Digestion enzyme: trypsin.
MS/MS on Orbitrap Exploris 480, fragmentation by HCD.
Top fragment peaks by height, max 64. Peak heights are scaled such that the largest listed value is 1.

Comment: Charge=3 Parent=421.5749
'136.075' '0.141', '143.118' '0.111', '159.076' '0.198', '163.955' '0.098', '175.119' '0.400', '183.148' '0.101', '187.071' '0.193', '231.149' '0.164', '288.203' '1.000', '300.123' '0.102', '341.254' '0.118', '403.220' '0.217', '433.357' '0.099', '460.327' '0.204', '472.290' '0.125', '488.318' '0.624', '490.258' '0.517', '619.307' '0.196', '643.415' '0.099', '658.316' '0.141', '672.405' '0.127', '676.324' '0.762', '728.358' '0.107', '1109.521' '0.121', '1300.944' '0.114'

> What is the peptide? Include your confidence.
KVLFVGESDIR, very high

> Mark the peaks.
175.12 y1+ +R, 288.20 y2+ +I, 490.26 y4+ +SD, 619.31 y5+ +E, 676.32 y6+ +G, 341.25 b3+ +KVL, 488.32 b4+ +F, 658.32 y6-H2O+, 460.33 a4+, 159.08 internal GE-CO, 187.07 internal GE

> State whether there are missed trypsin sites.
The number of missed sites is 1: after K1.